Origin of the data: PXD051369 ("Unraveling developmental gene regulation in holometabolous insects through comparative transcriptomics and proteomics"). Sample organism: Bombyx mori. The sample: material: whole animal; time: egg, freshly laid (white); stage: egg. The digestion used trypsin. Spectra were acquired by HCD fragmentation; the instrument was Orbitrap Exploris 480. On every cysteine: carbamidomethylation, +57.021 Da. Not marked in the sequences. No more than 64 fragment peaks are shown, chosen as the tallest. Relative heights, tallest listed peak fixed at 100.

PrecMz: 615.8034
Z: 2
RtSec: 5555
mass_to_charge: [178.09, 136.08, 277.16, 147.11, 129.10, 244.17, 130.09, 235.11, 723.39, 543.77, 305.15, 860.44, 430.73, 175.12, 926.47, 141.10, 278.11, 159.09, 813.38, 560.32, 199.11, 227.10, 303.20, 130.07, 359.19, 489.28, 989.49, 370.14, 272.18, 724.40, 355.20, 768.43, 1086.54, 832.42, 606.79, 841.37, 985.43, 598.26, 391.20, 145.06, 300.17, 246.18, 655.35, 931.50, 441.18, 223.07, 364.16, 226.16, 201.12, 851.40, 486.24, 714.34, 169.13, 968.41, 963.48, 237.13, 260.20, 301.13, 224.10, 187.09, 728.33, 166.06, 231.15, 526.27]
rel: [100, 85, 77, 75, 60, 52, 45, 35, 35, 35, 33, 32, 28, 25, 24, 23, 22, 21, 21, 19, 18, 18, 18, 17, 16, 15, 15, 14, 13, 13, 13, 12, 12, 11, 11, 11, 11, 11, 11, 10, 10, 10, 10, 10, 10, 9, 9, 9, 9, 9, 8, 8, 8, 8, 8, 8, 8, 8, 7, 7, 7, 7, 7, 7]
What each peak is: 147.11 [y1 +K]; 246.18 [y2 +V]; 303.20 [y3 +G]; 489.28 [y4 +W]; 560.32 [y5 +A]; 723.39 [y6 +Y]; 860.44 [y7 +H]; 430.73 [y7++]; 989.49 [y8 +E]; 1086.54 [y9 +P]; 543.77 [y9++]; 145.06 [b2 +GS]; 985.43 [b9]; 129.10 [y1-H2O]; 130.09 [y1-NH3]; 486.24 [y8-H2O++]; 224.10 [b3-H2O]; 606.79 [p-H2O++]; 364.16 [int PEH]; 136.08 [imm(Y)]; 159.09 [imm(W)]
Best candidate: GSPEHYAWGVK
Estimated confidence: good
Monoisotopic mass: 1229.5829 Da; Mass error: +7.6 ppm; Precursor neutral mass: 1229.592 Da; Specificity: one end was not made by the enzyme; Residues the ladder does not order: G1-S2